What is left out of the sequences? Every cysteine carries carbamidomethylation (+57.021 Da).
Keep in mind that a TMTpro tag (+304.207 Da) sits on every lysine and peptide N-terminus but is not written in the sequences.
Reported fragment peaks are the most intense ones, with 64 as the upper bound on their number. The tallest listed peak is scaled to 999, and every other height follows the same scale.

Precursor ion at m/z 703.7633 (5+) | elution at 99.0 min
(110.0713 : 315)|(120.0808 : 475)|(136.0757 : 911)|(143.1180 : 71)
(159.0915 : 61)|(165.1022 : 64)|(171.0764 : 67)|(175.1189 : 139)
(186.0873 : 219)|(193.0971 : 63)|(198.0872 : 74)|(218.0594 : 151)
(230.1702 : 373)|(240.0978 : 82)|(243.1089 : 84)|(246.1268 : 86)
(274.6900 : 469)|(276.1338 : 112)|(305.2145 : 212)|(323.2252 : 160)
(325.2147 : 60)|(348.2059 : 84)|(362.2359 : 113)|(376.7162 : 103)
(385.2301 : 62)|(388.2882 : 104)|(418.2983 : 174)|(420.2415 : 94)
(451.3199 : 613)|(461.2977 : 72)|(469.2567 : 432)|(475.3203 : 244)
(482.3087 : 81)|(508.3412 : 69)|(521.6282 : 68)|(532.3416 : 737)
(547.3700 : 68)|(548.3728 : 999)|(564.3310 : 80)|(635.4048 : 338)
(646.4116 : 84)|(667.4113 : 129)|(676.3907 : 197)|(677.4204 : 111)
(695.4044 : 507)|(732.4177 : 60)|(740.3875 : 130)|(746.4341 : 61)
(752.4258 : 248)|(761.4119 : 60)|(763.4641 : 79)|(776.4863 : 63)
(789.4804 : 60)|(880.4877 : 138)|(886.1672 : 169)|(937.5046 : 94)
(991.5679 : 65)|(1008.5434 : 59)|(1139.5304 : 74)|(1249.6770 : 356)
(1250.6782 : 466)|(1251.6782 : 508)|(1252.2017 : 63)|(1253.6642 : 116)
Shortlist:
  GIGYGQGAGCLSTDTGEHLGLQFQQSPK | highly likely, 90%
Modifications: only the fixed ones
Elemental formula: C140[13C]14H242N38[15N]4O49S
Theoretical neutral mass: 3513.7808 Da
Bond coverage: 12 of 27
Protein's organism: Homo sapiens
Residues the ladder does not order: G9-Q24
What each peak is:
110.0713 → imm. H
120.0808 → imm. F
136.0757 → imm. Y
186.0873 → int GQ
218.0594 → int GC
243.1089 → int GQG
274.6900 → y2++
276.1338 → int QF
305.2145 → cleaved tag
362.2359 → b1
451.3199 → y1
475.3203 → b2
532.3416 → b3
548.3728 → y2
635.4048 → y3
667.4113 → a4
695.4044 → b4
746.4341 → y4-NH3
752.4258 → b5
763.4641 → y4
880.4877 → b6
937.5046 → b7
1008.5434 → b8

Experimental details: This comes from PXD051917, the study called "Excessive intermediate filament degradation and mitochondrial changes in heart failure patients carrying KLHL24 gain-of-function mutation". Organism(s): Homo sapiens. Protein cleavage by trypsin. Mass spectrometer Orbitrap Exploris 480, fragmentation HCD.